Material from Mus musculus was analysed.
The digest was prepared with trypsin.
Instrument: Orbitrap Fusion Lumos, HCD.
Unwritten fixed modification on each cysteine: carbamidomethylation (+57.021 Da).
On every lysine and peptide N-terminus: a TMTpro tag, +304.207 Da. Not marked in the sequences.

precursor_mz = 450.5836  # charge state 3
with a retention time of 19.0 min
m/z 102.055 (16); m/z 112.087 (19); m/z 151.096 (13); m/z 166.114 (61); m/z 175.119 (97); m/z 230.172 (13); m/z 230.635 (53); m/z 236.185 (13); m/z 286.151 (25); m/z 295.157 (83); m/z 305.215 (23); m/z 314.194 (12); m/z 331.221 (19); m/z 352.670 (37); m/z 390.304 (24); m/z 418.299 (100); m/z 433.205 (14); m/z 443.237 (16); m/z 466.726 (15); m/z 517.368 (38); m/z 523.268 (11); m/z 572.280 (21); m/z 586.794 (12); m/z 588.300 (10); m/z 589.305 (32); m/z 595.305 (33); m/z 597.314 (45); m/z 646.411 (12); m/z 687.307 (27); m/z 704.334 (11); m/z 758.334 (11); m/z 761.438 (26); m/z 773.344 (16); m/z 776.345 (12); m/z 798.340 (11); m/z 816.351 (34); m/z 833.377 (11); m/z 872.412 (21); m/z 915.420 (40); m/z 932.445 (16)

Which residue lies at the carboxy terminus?
Arginine [R].

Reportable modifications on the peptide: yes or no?
Negative.

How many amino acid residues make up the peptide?
8 residues.

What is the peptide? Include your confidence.
LVEDEERR
Posterior probability: 99%

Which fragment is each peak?
102.055 immonium E, 112.087 immonium R-NH3, 166.114 y2++, 175.119 y1, 230.635 y3++, 286.151 y4-H2O++, 295.157 y4++, 305.215 whole tag, 314.194 y2-NH3, 331.221 y2, 352.670 y5++, 390.304 a1, 418.299 b1, 443.237 y3-NH3, 466.726 y7++, 517.368 b2, 572.280 y4-NH3, 589.305 y4, 646.411 b3, 687.307 y5-NH3, 704.334 y5, 761.438 b4, 816.351 y6-NH3, 833.377 y6, 915.420 y7-NH3, 932.445 y7

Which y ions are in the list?
y1, y2, y3, y4, y5, y6 and y7.